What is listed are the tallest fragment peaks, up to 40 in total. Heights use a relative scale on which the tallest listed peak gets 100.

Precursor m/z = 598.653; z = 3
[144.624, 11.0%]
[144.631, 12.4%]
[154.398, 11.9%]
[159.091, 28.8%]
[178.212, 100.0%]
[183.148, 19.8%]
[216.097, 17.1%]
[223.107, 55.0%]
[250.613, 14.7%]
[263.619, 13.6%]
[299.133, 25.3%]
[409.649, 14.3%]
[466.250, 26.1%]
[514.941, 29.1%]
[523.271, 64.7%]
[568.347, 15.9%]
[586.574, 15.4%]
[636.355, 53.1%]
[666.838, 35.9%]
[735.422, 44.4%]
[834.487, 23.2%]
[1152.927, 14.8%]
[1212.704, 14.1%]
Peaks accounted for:
466.25 y4
523.27 y5 +G
636.36 y6 +I
735.42 y7 +V
834.49 y8 +V
216.10 b2 +NT
299.13 b3-H2O
159.09 W immonium
Candidate: NTTLWASWVVIGPGHR
Confidence: highly likely, 90%
Mods: none | Monoisotopic mass: 1792.9373 Da | Matched intensity: 43% | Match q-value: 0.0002 | Protein: Zn-dependent hydrolase of the beta-lactamase fold-like protein (MSMEI_5488, I7FSV3) | Residues: 241-256 | Organism: Mycolicibacterium smegmatis | Residues whose order the peaks leave open: N1-T2, T3-W8, P13-R16

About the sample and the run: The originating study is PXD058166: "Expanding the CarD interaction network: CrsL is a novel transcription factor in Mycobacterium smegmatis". Material from Mycolicibacterium smegmatis was analysed. Cleavage enzyme: trypsin. Instrument: Orbitrap Fusion Lumos (fragmentation by HCD).